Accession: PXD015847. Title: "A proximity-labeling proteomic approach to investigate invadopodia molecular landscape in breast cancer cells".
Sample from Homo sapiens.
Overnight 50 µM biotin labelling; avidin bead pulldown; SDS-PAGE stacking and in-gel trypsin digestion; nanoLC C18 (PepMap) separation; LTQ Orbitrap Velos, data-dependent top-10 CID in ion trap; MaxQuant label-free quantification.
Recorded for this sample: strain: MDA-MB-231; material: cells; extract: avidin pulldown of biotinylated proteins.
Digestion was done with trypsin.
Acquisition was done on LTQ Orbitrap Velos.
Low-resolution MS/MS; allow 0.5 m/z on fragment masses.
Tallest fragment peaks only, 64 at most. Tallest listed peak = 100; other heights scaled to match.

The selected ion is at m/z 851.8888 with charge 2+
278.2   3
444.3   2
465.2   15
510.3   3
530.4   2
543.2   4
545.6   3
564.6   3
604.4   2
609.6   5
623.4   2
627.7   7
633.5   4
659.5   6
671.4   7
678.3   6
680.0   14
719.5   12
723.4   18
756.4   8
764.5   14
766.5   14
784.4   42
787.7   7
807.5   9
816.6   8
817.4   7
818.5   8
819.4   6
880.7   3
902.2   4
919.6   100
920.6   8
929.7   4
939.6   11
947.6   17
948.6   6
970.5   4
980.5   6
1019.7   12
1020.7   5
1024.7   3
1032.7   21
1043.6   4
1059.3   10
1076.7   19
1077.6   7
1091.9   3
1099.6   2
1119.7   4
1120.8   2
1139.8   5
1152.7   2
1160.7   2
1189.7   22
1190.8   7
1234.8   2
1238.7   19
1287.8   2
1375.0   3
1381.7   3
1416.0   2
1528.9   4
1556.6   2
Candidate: [Formyl]-NDSPTQIPVSSDVC[Carbamidomethyl]R
Estimated confidence: 35%
Competing matches: none of these (confidence 65%)
Observed mass: 1701.763 Da
Fragment ions: 919.6 y8; 784.4 b7; 1032.7 y9; 723.4 y6; 766.5 b7-H2O; 680.0 y12++; 920.6 y8 isotope; 756.4 a7; 671.4 b6; 980.5 b9; 543.2 b5; 1528.9 b14; 1160.7 y10